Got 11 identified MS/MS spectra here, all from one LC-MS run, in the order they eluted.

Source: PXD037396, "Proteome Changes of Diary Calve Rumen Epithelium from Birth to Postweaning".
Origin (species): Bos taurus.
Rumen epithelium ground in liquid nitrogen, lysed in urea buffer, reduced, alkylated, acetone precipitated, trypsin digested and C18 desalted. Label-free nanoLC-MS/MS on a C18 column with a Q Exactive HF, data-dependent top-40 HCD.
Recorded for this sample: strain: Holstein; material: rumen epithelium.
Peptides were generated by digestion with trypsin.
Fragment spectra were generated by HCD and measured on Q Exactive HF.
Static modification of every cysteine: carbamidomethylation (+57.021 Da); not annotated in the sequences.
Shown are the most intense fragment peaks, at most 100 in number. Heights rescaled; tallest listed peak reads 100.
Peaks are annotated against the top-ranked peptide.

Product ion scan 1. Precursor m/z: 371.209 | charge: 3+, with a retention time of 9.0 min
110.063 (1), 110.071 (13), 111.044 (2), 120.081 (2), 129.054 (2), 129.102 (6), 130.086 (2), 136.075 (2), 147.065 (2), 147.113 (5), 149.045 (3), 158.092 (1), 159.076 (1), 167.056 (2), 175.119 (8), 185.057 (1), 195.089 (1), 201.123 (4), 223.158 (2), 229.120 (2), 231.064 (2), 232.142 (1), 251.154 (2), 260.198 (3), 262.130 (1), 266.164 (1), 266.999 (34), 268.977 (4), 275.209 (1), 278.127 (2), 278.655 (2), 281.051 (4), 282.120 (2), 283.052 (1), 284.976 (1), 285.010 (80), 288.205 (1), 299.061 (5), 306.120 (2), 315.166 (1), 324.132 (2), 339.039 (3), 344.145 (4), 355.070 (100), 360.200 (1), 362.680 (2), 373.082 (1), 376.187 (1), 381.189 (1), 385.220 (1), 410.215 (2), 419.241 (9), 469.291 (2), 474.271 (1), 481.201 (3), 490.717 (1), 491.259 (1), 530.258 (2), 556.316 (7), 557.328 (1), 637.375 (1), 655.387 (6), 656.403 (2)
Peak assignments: 147.113: y1 +K, 275.209: y2 +K, 469.291: y4 +GH, 556.316: y5 +S, 655.387: y6 +V, 229.120: b2 +ID, 344.145: b3 +D, 129.102: y1-H2O, 130.086: y1-NH3, 637.375: y6-H2O, 491.259: y9-NH3++, 201.123: a2, 110.071: H immonium
Peptide call: IDDIVSGHKK
Certainty: high
Explained intensity: 15%; Cleavages seen: 7 of 9; From protein: T-complex protein 1 subunit gamma (CCT3, Q3T0K2)

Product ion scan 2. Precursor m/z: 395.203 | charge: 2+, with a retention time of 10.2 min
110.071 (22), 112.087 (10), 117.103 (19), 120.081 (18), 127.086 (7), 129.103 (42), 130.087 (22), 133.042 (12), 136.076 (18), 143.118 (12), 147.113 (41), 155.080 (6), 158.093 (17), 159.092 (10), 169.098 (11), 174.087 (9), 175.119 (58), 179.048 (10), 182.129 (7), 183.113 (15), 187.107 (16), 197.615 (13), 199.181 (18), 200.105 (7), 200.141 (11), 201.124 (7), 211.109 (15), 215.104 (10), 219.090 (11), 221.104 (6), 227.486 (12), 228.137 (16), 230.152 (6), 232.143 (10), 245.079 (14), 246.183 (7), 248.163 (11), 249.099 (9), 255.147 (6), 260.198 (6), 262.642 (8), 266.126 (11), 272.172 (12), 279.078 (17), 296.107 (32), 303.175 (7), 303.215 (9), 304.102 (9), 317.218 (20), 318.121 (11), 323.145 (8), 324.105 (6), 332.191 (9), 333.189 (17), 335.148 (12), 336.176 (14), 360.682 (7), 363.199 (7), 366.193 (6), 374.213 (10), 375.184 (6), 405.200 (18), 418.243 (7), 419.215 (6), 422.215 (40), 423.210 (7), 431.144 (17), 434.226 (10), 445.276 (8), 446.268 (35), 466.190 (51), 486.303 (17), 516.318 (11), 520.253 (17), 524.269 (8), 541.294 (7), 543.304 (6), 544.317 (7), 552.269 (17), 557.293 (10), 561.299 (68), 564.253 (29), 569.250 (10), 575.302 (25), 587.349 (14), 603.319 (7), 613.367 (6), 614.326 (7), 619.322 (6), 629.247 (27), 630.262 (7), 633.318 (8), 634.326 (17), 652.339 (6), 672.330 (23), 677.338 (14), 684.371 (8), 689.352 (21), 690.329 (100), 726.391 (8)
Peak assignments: 147.113: y1 +K, 260.198: y2 +L, 317.218: y3 +G, 446.268: y4 +E, 575.302: y5 +E, 690.329: y6 +D, 215.104: b2 +VD, 129.103: y1-H2O, 130.087: y1-NH3, 557.293: y5-H2O, 672.330: y6-H2O, 187.107: a2, 431.144: int. DEEG
Peptide call: VDEEGLK
Certainty: very high
Explained intensity: 24%; Cleavages seen: 6 of 6; From protein: Protein S100-A2 (S100A2, P10462)
Another precursor seems to contribute: EHRFPAAQVK [z=3] - 246.183: y2, 423.210: b3, 445.276: y4, 516.318: y5, 613.367: y6

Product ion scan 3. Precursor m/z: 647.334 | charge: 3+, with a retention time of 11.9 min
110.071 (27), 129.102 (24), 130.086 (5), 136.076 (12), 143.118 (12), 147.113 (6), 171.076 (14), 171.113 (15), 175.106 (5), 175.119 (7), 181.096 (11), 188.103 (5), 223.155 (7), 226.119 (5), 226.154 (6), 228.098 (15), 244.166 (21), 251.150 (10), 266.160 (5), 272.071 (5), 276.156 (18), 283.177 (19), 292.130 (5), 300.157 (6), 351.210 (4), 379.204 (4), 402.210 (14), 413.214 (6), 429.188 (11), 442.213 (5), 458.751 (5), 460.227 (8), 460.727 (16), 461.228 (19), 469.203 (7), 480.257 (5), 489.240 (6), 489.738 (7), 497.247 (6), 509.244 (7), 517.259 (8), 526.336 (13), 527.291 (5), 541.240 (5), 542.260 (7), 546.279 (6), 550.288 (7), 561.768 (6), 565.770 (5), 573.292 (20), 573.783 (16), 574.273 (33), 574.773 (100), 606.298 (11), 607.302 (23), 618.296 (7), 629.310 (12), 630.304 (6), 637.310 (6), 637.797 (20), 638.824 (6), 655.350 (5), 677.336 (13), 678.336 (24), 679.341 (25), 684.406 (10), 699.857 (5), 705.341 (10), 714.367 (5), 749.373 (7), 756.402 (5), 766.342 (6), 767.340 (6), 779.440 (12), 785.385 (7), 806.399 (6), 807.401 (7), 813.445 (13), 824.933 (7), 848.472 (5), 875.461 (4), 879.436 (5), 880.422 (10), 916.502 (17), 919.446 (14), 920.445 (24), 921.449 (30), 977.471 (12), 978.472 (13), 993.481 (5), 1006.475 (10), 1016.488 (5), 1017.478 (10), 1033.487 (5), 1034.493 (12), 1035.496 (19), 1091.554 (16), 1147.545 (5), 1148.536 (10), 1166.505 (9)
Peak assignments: 147.113: y1 +K, 244.166: y2 +P, 526.336: y5 +PGK, 684.406: y7 +GT, 813.445: y8 +E, 699.857: y13++, 756.402: y14++ +L, 824.933: y15++ +H, 292.130: b2 +YQ, 429.188: b3 +H, 655.350: b5 +LL, 129.102: y1-H2O, 130.086: y1-NH3, 226.154: y2-H2O, 110.071: H immonium, 136.076: Y immonium
Peptide call: YQHLLDDNKEGTPGKPK
Certainty: high
Explained intensity: 16%; Cleavages seen: 9 of 16

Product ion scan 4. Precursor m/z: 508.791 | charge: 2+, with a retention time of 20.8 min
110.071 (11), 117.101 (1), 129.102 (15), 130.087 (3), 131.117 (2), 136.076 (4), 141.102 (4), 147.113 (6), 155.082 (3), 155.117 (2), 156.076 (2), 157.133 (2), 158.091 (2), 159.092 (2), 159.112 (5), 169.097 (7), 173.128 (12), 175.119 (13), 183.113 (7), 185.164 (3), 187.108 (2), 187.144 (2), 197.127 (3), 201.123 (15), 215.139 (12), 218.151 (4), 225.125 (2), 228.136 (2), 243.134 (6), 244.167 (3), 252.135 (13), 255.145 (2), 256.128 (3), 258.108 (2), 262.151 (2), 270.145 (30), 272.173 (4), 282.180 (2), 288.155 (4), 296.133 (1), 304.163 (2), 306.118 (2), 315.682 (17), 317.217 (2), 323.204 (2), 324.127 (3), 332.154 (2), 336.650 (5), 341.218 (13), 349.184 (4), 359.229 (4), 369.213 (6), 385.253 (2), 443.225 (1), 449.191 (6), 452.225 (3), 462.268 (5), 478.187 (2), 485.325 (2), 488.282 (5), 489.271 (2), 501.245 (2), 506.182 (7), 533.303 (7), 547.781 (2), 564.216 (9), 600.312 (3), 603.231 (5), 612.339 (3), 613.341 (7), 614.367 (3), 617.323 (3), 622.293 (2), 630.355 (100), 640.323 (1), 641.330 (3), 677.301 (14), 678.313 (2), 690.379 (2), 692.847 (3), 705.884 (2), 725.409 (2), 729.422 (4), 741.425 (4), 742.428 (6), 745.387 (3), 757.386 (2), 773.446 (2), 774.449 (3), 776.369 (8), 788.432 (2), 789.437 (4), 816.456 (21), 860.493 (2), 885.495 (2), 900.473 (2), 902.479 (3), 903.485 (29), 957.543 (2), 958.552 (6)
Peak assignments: 175.119: y1 +R, 262.151: y2 +S, 349.184: y3 +S, 462.268: y4 +I, 533.303: y5 +A, 630.355: y6 +P, 315.682: y6++, 729.422: y7 +V, 816.456: y8 +S, 903.485: y9 +S, 201.123: b2 +IS, 288.155: b3 +S, 158.091: y1-NH3, 332.154: y3-NH3, 183.113: b2-H2O, 270.145: b3-H2O, 369.213: b4-H2O, 173.128: a2, 141.102: int. PA-CO, 159.112: int. SV-CO, 169.097: int. PA, 187.108: int. SV, 197.127: int. VP, 282.180: int. PAI
Peptide call: ISSVPAISSR
Certainty: very high
Explained intensity: 51%; Cleavages seen: 9 of 9; From protein: Prolargin (PRELP, Q9GKN8)

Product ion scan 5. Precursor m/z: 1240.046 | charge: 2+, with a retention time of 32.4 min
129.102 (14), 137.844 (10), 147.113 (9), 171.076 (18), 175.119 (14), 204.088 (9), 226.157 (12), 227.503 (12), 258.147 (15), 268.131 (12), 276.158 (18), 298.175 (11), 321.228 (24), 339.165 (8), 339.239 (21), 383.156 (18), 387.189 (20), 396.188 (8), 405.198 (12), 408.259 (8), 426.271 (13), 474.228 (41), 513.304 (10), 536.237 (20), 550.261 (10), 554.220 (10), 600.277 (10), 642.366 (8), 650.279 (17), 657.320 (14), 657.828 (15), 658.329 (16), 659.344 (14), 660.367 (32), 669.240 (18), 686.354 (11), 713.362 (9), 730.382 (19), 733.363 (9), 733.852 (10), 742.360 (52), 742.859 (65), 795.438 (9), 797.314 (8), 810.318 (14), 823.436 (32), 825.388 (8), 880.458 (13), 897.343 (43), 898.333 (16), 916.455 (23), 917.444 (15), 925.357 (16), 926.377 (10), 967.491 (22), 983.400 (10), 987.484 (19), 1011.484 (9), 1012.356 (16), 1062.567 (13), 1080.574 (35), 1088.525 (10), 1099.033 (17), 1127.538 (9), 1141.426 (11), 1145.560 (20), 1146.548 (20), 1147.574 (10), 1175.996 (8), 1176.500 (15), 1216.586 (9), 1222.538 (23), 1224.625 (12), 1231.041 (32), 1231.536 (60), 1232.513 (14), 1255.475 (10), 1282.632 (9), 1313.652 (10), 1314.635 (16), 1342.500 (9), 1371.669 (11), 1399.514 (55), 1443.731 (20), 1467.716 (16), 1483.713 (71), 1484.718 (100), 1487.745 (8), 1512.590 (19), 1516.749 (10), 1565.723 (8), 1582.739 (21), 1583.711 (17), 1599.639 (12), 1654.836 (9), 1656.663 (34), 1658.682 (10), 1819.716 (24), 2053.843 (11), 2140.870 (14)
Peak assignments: 147.113: y1 +K, 276.158: y2 +E, 405.198: y3 +E, 536.237: y4 +M, 650.279: y5 +N, 810.318: y6 +C, 897.343: y7 +S, 1012.356: y8 +D, 1141.426: y9 +E, 1255.475: y10 +N, 1342.500: y11 +S, 1399.514: y12 +G, 1512.590: y13 +I, 1599.639: y14 +S, 1656.663: y15 +G, 1819.716: y16 +Y, 2053.843: y18 +SF, 2140.870: y19 +S, 1175.996: y21++ +PL, 226.157: b2 +KP, 339.239: b3 +L, 426.271: b4 +S, 513.304: b5 +S, 660.367: b6 +F, 823.436: b7 +Y, 880.458: b8 +G, 967.491: b9 +S, 1080.574: b10 +I, 1224.625: b12 +GS, 1467.716: b14 +NE, 1582.739: b15 +D, 129.102: y1-H2O, 258.147: y2-H2O, 387.189: y3-H2O, 321.228: b3-H2O, 408.259: b4-H2O, 642.366: b6-H2O, 1062.567: b10-H2O, 1565.723: b15-NH3, 795.438: a7, 1231.041: p-H2O++, 1231.536: p-NH3++, 298.175: int. PLS, 1176.500: y21++ isotope
Peptide call: KPLSSFYGSIGSNEDSCNMEEK
Certainty: very high
Explained intensity: 46%; Cleavages seen: 21 of 21; From protein: Zinc finger protein 185 with LIM domain (ZNF185, A0A3Q1MPD6)

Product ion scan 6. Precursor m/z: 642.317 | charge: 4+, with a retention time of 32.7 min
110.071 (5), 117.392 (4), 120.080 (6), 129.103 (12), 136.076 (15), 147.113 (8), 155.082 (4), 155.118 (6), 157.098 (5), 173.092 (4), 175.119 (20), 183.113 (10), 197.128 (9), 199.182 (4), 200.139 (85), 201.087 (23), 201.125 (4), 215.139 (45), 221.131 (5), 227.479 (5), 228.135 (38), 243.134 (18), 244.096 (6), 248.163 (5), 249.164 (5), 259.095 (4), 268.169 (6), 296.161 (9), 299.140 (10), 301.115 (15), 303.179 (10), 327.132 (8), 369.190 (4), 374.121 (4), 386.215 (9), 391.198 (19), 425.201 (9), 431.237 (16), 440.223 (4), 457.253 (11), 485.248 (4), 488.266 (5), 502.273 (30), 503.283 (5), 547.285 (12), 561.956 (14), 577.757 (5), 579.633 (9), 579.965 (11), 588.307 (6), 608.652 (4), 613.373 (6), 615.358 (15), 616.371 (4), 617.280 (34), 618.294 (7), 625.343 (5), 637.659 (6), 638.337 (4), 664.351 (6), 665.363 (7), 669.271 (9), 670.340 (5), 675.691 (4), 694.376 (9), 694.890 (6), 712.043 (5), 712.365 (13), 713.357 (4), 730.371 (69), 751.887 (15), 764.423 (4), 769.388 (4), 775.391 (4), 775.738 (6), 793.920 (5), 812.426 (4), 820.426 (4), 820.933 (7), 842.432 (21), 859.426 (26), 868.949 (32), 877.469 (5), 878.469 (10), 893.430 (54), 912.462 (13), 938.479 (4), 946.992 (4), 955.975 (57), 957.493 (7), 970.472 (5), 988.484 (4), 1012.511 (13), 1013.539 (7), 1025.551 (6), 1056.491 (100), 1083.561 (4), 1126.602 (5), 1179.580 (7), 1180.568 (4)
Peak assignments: 175.119: y1 +R, 303.179: y2 +Q, 488.266: y7++, 588.307: y9++ +AE, 694.376: y11++ +VL, 751.887: y12++ +D, 820.426: y13++ +H, 547.285: y13+++, 868.949: y14++ +P, 579.633: y14+++, 912.462: y15++ +S, 608.652: y15+++, 955.975: y16++ +S, 637.659: y16+++, 1012.511: y17++ +I, 775.391: y20+++ +GDQ, 243.134: b2 +LE, 215.139: a2, 301.115: int. GDQ, 110.071: H immonium, 136.076: Y immonium, 579.965: y14+++ isotope, 820.933: y13++ isotope
Peptide call: LEGDQISSPHDVLAEYQQRPQR
Certainty: high
Explained intensity: 27%; Cleavages seen: 12 of 21; From protein: Uridine phosphorylase (UPP1, A5PJH9)

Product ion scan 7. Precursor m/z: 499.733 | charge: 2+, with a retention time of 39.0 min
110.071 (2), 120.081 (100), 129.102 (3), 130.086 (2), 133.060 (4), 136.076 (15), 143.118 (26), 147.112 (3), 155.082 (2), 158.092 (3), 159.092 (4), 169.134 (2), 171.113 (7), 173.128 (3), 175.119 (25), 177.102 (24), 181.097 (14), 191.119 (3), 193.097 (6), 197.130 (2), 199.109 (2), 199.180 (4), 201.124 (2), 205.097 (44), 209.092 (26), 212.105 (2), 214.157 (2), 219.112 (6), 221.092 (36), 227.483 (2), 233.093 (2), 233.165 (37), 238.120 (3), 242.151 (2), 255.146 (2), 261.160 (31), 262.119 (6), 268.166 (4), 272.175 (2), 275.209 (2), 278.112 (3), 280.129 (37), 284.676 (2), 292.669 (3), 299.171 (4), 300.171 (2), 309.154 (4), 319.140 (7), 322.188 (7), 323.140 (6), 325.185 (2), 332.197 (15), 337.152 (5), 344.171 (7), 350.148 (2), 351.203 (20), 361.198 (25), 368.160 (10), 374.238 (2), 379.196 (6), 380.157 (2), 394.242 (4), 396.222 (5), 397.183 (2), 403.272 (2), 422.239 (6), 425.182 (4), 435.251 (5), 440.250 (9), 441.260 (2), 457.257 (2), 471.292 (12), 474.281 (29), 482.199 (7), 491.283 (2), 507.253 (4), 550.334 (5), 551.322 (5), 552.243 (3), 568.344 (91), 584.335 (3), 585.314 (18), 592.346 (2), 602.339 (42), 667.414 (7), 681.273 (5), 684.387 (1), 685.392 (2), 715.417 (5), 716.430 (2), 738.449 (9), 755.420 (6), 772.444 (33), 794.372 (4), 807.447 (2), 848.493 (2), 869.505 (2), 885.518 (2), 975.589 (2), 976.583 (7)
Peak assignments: 175.119: y1 +R, 322.188: y2 +F, 552.243: y4 +DD, 794.372: y6 +LE, 205.097: b2 +GF, 158.092: y1-NH3, 300.171: b3-H2O, 177.102: a2, 120.081: F immonium
Peptide call: GFLEDDFR
Certainty: high
Explained intensity: 21%; Cleavages seen: 4 of 7; From protein: Serine hydroxymethyltransferase, mitochondrial (SHMT2, Q3SZ20)
Another precursor seems to contribute: LFAVPPNLK [z=2] - 147.112: y1, 261.160: b2, 332.197: b3, 374.238: y3, 471.292: y4, 568.344: y5, 667.414: y6, 738.449: y7, 885.518: y8

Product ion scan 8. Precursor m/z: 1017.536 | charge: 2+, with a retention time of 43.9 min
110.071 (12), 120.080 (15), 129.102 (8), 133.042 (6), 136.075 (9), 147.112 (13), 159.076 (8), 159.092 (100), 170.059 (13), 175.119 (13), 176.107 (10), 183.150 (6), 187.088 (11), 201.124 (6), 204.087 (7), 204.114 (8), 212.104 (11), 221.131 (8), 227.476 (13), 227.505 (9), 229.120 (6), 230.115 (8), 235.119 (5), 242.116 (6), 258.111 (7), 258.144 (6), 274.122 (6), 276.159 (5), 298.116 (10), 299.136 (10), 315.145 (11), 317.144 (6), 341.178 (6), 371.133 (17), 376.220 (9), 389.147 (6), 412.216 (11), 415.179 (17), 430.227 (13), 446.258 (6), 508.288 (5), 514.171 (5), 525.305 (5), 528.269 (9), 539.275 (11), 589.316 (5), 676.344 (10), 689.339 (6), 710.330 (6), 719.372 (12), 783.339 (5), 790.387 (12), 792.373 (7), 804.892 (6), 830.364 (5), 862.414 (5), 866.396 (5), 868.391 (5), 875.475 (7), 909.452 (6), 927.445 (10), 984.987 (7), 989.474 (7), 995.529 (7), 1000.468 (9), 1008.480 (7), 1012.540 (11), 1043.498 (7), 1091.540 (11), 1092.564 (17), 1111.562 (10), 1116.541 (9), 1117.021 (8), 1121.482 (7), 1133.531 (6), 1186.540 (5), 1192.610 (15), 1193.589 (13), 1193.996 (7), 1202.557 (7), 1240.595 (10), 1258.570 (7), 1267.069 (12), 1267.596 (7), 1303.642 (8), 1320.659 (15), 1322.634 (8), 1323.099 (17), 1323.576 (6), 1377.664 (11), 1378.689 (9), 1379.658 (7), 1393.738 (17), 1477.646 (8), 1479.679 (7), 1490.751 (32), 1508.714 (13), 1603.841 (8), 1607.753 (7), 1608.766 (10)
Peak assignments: 147.112: y1 +K, 276.159: y2 +E, 446.258: y4 +AV, 719.372: y6 +CL, 875.475: y8 +GV, 1091.540: y10 +SE, 1192.610: y11 +T, 1320.659: y12 +Q, 1490.751: y14 +GI, 1603.841: y15 +I, 258.144: b3 +LGS, 430.227: b5 +TA, 129.102: y1-H2O, 1303.642: y12-NH3, 341.178: b4-H2O, 412.216: b5-H2O, 525.305: b6-H2O, 1012.540: b11-NH3, 133.042: C(cam) immonium
Peptide call: LGSTAIGIQTSEGVCLAVEK isolated at M+1
Certainty: high
Explained intensity: 20%; Cleavages seen: 11 of 19

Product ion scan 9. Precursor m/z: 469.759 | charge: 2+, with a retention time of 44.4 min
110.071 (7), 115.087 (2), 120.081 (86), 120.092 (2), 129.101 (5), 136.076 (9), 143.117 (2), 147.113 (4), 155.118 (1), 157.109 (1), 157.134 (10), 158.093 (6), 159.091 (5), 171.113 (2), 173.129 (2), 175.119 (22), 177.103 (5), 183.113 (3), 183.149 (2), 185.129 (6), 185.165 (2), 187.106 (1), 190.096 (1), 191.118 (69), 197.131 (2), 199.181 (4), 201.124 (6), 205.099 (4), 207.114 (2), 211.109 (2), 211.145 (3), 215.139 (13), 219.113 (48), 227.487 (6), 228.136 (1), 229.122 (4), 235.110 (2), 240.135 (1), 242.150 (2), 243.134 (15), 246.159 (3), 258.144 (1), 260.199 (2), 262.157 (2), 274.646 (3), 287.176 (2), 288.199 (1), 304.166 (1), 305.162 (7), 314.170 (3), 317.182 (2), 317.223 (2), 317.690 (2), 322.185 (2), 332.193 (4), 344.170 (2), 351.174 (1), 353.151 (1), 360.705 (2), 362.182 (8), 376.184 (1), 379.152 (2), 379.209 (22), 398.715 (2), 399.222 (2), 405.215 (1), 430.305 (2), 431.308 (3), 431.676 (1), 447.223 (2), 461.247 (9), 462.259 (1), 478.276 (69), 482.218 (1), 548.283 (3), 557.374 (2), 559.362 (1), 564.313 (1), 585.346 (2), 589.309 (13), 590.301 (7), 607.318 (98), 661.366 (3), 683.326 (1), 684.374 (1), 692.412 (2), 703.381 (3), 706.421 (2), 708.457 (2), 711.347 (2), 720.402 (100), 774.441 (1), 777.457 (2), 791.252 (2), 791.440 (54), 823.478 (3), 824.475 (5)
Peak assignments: 175.119: y1 +R, 322.185: y2 +F, 379.209: y3 +G, 478.276: y4 +V, 607.318: y5 +E, 304.166: y5++, 720.402: y6 +I, 360.705: y6++, 791.440: y7 +A, 219.113: b2 +FA, 332.193: b3 +I, 157.109: y1-H2O, 158.093: y1-NH3, 305.162: y2-NH3, 362.182: y3-NH3, 589.309: y5-H2O, 703.381: y6-NH3, 191.118: a2, 157.134: int. AI-CO, 177.103: int. GF-CO, 185.129: int. AI, 205.099: int. GF, 215.139: int. IE-CO, 243.134: int. IE, 314.170: int. AIE, 399.222: int. IEVG, 120.081: F immonium
Peptide call: FAIEVGFR
Certainty: very high
Explained intensity: 79%; Cleavages seen: 7 of 7

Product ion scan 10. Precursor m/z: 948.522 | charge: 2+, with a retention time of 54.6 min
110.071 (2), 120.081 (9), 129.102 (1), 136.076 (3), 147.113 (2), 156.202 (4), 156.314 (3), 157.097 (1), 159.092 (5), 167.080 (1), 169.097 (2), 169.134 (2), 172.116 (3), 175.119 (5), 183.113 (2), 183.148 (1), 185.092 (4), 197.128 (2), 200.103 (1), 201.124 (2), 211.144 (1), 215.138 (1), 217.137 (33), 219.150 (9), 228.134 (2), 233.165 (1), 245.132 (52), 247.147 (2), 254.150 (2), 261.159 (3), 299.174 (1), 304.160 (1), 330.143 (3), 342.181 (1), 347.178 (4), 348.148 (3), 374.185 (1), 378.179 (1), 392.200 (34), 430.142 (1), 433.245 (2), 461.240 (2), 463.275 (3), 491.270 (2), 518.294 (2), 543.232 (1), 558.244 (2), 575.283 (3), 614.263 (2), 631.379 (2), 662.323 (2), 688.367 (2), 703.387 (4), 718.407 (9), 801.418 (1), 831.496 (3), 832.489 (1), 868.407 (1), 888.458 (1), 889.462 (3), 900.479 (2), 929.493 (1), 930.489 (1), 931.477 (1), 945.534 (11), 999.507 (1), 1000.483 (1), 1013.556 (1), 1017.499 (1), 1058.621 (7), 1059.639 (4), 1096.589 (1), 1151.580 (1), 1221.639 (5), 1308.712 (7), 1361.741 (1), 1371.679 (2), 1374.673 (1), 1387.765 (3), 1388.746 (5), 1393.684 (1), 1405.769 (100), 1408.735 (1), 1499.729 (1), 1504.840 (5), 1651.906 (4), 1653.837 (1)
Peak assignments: 175.119: y1 +R, 304.160: y2 +E, 518.294: y4 +TI, 631.379: y5 +L, 718.407: y6 +S, 831.496: y7 +I, 945.534: y8 +N, 1058.621: y9 +I, 1308.712: y11 +SY, 1405.769: y12 +P, 703.387: y12++, 1504.840: y13 +V, 1651.906: y14 +F, 245.132: b2 +MI, 392.200: b3 +F, 491.270: b4 +V, 1387.765: y12-H2O, 1388.746: y12-NH3, 374.185: b3-H2O, 217.137: a2, 463.275: a4, 157.097: int. PS-CO, 167.080: int. PS-H2O, 169.134: int. VP-CO, 183.113: int. IS-H2O, 185.092: int. PS, 197.128: int. VP, 201.124: int. IS, 215.138: int. LT, 228.134: int. IN, 233.165: int. IF-CO, 261.159: int. IF, 461.240: int. PSYI, 575.283: int. PSYIN, 688.367: int. PSYINI, 120.081: F immonium, 136.076: Y immonium
Peptide call: MIFVPSYINISLTIER
Certainty: very high
Explained intensity: 77%; Cleavages seen: 12 of 15; From protein: 17beta-estradiol 17-dehydrogenase (HSD17B13, Q29RS1)

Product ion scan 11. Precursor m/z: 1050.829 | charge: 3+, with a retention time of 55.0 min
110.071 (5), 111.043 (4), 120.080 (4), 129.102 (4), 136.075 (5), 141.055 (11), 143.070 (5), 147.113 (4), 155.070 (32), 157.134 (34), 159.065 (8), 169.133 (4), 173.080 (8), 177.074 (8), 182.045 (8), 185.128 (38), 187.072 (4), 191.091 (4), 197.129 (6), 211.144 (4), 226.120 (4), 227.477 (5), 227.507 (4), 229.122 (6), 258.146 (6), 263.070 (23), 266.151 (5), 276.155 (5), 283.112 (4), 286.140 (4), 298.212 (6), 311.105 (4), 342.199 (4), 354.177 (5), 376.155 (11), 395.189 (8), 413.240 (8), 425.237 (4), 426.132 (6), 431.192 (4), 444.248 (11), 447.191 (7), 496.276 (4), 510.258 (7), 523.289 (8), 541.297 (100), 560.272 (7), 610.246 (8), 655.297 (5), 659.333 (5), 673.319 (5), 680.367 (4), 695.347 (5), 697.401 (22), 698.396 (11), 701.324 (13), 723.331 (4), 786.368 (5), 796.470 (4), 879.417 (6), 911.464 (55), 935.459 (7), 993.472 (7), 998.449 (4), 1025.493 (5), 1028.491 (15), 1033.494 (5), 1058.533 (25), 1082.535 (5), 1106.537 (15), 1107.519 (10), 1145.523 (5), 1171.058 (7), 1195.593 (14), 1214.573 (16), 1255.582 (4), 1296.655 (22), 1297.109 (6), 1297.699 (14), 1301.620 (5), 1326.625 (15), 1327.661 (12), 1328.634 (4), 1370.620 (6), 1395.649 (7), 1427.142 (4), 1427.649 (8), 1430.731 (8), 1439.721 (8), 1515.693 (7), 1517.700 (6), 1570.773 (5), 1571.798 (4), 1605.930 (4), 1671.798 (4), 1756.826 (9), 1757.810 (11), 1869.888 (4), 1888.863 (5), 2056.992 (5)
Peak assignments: 147.113: y1 +K, 276.155: y2 +E, 444.248: y4 +PA, 541.297: y5 +P, 701.324: y6 +C, 911.464: y8 +PL, 1058.533: y9 +F, 1195.593: y10 +H, 1326.625: y11 +M, 1439.721: y12 +I, 1570.773: y13 +M, 1756.826: y15 +GE, 1869.888: y16 +L, 935.459: y16++, 1028.491: y18++ +AD, 1106.537: y20++ +GV, 1171.058: y21++ +E, 1214.573: y22++ +S, 1427.142: y25++ +DM(ox)Y, 185.128: b2 +AL, 298.212: b3 +I, 413.240: b4 +D, 560.272: b5 +M(ox), 723.331: b6 +Y, 129.102: y1-H2O, 258.146: y2-H2O, 523.289: y5-H2O, 655.297: y11-NH3++, 496.276: b5-CH4SO, 157.134: a2, 695.347: a6, 187.072: int. EG, 211.144: int. PL, 263.070: int. DM(ox), 266.151: int. PPA, 283.112: int. M(ox)Y-CO, 286.140: int. EGV, 311.105: int. M(ox)Y, 376.155: int. IDM(ox), 426.132: int. DM(ox)Y, 110.071: H immonium, 120.080: F immonium, 136.075: Y immonium, 1427.649: y25++ isotope
Peptide call: ALIDM(ox)YSEGVADLGEMIMHFPLCPPAEK
Certainty: very high
Explained intensity: 58%; Cleavages seen: 21 of 27; From protein: Glutathione S-transferase A1 (GSTA1, Q28035)